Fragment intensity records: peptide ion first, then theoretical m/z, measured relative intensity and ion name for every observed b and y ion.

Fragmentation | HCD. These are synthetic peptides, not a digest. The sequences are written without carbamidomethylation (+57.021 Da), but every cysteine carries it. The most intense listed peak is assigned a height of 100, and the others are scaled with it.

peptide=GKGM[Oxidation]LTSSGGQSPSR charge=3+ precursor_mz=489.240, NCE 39
446.236 | 100 (y4); 359.204 | 76 (y3); 175.119 | 48 (y1); 688.337 | 36 (y7); 775.369 | 26 (y8);
186.124 | 25 (b2); 631.316 | 21 (y6); 390.181 | 20 (b4); 574.294 | 19 (y5); 180.106 | 15 (y3++);
862.401 | 14 (y9); 262.151 | 14 (y2); 604.312 | 8 (b6); 302.660 | 6 (b6++)

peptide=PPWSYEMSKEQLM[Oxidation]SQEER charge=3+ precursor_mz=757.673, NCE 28
648.295 | 100 (y5); 795.330 | 66 (y6); 945.914 | 62 (y15++); 175.119 | 55 (y1); 908.414 | 52 (y7);
1087.480 | 48 (y17++); 304.162 | 43 (y2); 891.371 | 38 (b7); 760.330 | 38 (b6); 978.403 | 37 (b8);
1036.473 | 33 (y8); 561.263 | 32 (y4); 1038.954 | 31 (y16++); 618.274 | 30 (b10++); 1165.515 | 16 (y9);
738.845 | 15 (b12++); 902.398 | 15 (y14++); 690.825 | 15 (y11++); 381.192 | 13 (b3); 820.866 | 12 (y13++);
756.345 | 12 (y12++); 682.303 | 12 (b11++); 454.711 | 10 (y7++); 433.204 | 9 (y3); 195.113 | 7 (b2)

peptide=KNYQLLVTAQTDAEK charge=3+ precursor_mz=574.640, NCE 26
863.411 | 100 (y8); 647.351 | 96 (b5); 760.435 | 86 (b6); 691.326 | 59 (y6); 762.363 | 54 (y7);
563.267 | 40 (y5); 962.479 | 37 (y9); 859.504 | 33 (b7); 380.721 | 28 (b6++); 534.267 | 24 (b4);
432.209 | 23 (y8++); 480.779 | 20 (b8++); 324.179 | 17 (b5++); 462.219 | 11 (y4); 481.743 | 10 (y9++);
147.113 | 9 (y1); 346.167 | 8 (y6++); 347.193 | 8 (y3); 430.255 | 8 (b7++); 136.074 | 6 (Y immonium);
960.551 | 6 (b8); 267.637 | 6 (b4++); 381.685 | 6 (y7++); 276.155 | 3 (y2); 1075.563 | 3 (y10);
1031.588 | 2 (b9); 516.298 | 2 (b9++); 538.285 | 2 (y10++); 788.404 | 2 (b14++); 630.851 | 1 (b11++);
243.145 | 1 (b2)

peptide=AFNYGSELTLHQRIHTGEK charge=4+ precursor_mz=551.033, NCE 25
853.453 | 100 (y15++); 569.304 | 89 (y15+++); 661.673 | 82 (y17+++); 623.652 | 68 (b16+++); 623.659 | 68 (y16+++);
550.297 | 44 (y14+++); 219.113 | 37 (b2); 716.905 | 22 (y12++); 660.363 | 21 (y11++); 824.942 | 18 (y14++);
781.426 | 17 (y13++); 333.156 | 15 (b3); 710.696 | 14 (y18+++); 934.974 | 9 (b16++); 934.984 | 9 (y16++);
609.839 | 8 (y10++); 553.297 | 8 (y9++); 147.113 | 6 (y1); 544.283 | 6 (b14+++); 478.272 | 4 (y12+++);
642.659 | 3 (b17+++); 434.225 | 3 (y4); 521.286 | 2 (y13+++); 484.767 | 2 (y8++); 496.219 | 2 (b4);
815.920 | 2 (b14++)

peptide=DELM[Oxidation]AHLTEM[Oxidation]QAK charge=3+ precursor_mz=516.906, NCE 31
652.820 | 100 (y11++); 596.278 | 59 (y10++); 245.077 | 51 (b2); 147.113 | 26 (y1); 522.761 | 25 (y9++);
487.242 | 22 (y8++); 723.334 | 13 (y6); 836.418 | 11 (y7); 717.342 | 10 (y12++); 622.286 | 7 (y5);
973.477 | 6 (y8); 358.161 | 5 (b3); 218.150 | 5 (y2)

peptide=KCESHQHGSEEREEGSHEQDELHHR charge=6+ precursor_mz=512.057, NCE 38
312.178 | 100 (y2); 175.119 | 71 (y1); 449.237 | 59 (y3); 225.122 | 41 (y3++); 806.390 | 24 (y6);
532.249 | 19 (y8++); 562.321 | 18 (y4); 691.363 | 18 (y5); 934.449 | 16 (y7); 281.664 | 15 (y4++);
575.241 | 15 (b14+++); 156.593 | 12 (y2++); 720.981 | 10 (y18+++); 590.744 | 10 (b10++); 766.667 | 9 (y19+++);
346.185 | 7 (y5++); 1063.492 | 6 (y8)

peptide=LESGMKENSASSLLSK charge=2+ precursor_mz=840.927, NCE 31
234.145 | 100 (y2); 719.864 | 57 (y14++); 347.229 | 44 (y3); 243.134 | 43 (b2); 147.113 | 40 (y1);
1035.532 | 39 (y10); 784.385 | 29 (y15++); 1163.627 | 26 (y11); 906.489 | 25 (y9); 775.365 | 20 (b7);
1221.542 | 16 (b12); 1334.626 | 15 (b13); 582.317 | 15 (y11++); 792.446 | 14 (y8); 1438.721 | 13 (y14);
518.228 | 13 (b5); 634.377 | 12 (y6); 547.345 | 12 (y5); 460.313 | 12 (y4); 1447.710 | 9 (b14);
387.187 | 9 (b4); 676.348 | 8 (y13++); 889.408 | 8 (b8); 705.414 | 8 (y7); 524.242 | 7 (b10++);
330.166 | 7 (b3); 1351.689 | 7 (y13); 1047.478 | 7 (b10); 1134.510 | 7 (b11); 567.758 | 6 (b11++);
1534.742 | 5 (b15); 646.323 | 5 (b6); 976.440 | 5 (b9); 647.837 | 5 (y12++); 1294.667 | 3 (y12)

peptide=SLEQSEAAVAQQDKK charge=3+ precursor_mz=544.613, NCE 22
716.357 | 100 (y13++); 651.836 | 22 (y12++); 201.123 | 21 (b2); 587.807 | 14 (y11++); 330.166 | 4 (b3);
275.208 | 1 (y2); 772.899 | 1 (y14++); 479.769 | 1 (y9++); 458.225 | 1 (b4); 147.113 | 1 (y1);
408.732 | 1 (y7++); 887.495 | 1 (y8); 1174.606 | 1 (y11); 359.198 | 1 (y6++)

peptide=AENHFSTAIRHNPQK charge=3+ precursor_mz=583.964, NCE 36
372.224 | 100 (y3); 147.113 | 93 (y1); 689.834 | 83 (b12++); 201.087 | 66 (b2); 649.852 | 65 (y11++);
452.189 | 43 (b4); 632.813 | 22 (b11++); 564.283 | 14 (b10++); 1151.628 | 14 (y10)

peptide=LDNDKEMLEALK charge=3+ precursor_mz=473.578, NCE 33
653.321 | 100 (y11++); 147.113 | 65 (y1); 833.444 | 48 (y7); 595.808 | 43 (y10++); 331.234 | 39 (y3);
460.277 | 38 (y4); 704.401 | 37 (y6); 573.361 | 35 (y5); 260.197 | 31 (y2); 229.118 | 27 (b2);
481.273 | 17 (y8++); 538.786 | 17 (y9++); 715.326 | 15 (b6); 846.366 | 15 (b7); 961.539 | 13 (y8);
1076.566 | 6 (y9); 358.167 | 5 (b6++); 458.188 | 4 (b4); 586.283 | 4 (b5); 1159.530 | 3 (b10);
287.184 | 2 (y5++); 959.450 | 2 (b8); 423.687 | 2 (b7++); 343.161 | 2 (b3); 636.811 | 1 (b11++);
1088.493 | 1 (b9)

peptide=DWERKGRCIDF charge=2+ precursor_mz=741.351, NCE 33
658.812 | 100 (b10++); 683.838 | 94 (y10++); 601.298 | 29 (b9++); 526.277 | 16 (y8++); 302.114 | 11 (b2);
166.086 | 11 (y1); 895.445 | 9 (y7); 767.350 | 7 (y6); 464.741 | 7 (b7++); 281.113 | 4 (y2);
710.329 | 4 (y5)

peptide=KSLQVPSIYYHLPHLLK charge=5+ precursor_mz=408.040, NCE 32
607.393 | 100 (y5); 457.277 | 69 (b4); 395.226 | 61 (y9+++); 147.113 | 60 (y1); 260.197 | 37 (y2);
592.335 | 25 (y9++); 373.281 | 24 (y3); 720.477 | 24 (y6); 329.218 | 22 (b3); 429.271 | 19 (y7++);
510.340 | 19 (y4); 857.536 | 16 (y7); 692.393 | 13 (y11++); 229.142 | 12 (b4++); 510.803 | 11 (y8++);
216.134 | 11 (b2); 494.282 | 10 (y12+++); 556.345 | 9 (b5); 304.200 | 9 (y5++); 1020.599 | 8 (y8);
187.144 | 3 (y3++); 1183.662 | 2 (y9); 648.877 | 2 (y10++)

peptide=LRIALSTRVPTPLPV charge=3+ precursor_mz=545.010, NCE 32
215.139 | 100 (y2); 709.946 | 92 (b13++); 604.877 | 21 (b11++); 653.404 | 5 (b12++); 505.827 | 2 (b9++);
456.293 | 2 (b8++); 270.192 | 1 (b2); 554.353 | 1 (b10++); 567.398 | 1 (b5); 118.086 | 1 (y1);
328.223 | 1 (y3); 284.202 | 1 (b5++); 454.314 | 1 (b4); 425.276 | 1 (y4); 383.277 | 1 (b3);
526.324 | 1 (y5)